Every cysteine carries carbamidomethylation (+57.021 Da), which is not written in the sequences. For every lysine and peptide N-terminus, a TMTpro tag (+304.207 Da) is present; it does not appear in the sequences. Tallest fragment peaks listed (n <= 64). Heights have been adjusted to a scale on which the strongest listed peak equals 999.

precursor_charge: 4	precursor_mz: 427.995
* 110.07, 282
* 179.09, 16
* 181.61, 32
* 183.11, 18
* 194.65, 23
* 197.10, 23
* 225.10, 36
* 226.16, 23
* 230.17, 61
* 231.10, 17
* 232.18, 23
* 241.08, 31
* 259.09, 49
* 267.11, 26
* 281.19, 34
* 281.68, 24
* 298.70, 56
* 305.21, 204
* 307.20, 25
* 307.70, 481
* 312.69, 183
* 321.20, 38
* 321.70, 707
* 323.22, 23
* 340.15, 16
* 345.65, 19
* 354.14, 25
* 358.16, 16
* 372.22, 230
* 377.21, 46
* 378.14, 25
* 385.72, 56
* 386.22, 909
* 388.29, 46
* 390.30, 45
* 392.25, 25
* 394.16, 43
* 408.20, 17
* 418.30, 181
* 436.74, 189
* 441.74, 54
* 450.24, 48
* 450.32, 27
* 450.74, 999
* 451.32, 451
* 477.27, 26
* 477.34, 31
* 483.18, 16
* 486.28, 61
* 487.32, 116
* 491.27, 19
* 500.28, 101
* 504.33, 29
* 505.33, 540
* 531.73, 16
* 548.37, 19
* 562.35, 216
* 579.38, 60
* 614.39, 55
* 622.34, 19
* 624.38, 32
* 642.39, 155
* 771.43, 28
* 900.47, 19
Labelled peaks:
  451.32 y1
  226.16 y1^2+
  579.38 y2
  418.30 b1
  505.33 b2
  642.39 b3
  321.70 b3^2+
  771.43 b4
  386.22 b4^2+
  900.47 b5
  450.74 b5^2+
  500.28 b6^2+
  562.35 y2-NH3
  281.68 y2-NH3^2+
  487.32 b2-H2O
  624.38 b3-H2O
  312.69 b3-H2O^2+
  377.21 b4-H2O^2+
  441.74 b5-H2O^2+
  491.27 b6-H2O^2+
  390.30 a1
  477.34 a2
  614.39 a3
  197.10 int(SH-CO)
  225.10 int(SH)
  231.10 int(EE-CO)
  241.08 int(EE-H2O)
  259.09 int(EE)
  267.11 int(HE)
  340.15 int(EEV-H2O)
  354.14 int(SHE)
  358.16 int(EEV)
  483.18 int(SHEE)
  110.07 imm H
  305.21 cleaved tag
Top hit: LSHEEVMQK
Confidence: very high, 99%
Elemental formula: C62[13C]14H127N15[15N]4O22S | Explained intensity: 77% | Bonds covered: 8 of 8 | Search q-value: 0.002 | Protein: Required for meiotic nuclear division protein 1 homolog (RMND1, Q9NWS8) | Order taken from the database: none

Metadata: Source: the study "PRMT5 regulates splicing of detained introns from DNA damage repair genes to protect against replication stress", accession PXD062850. Sample organism: Homo sapiens. Experimental condition: material: Merkel cell carcinoma cells. The protease here was trypsin. Which instrument and fragmentation? Orbitrap Eclipse and HCD.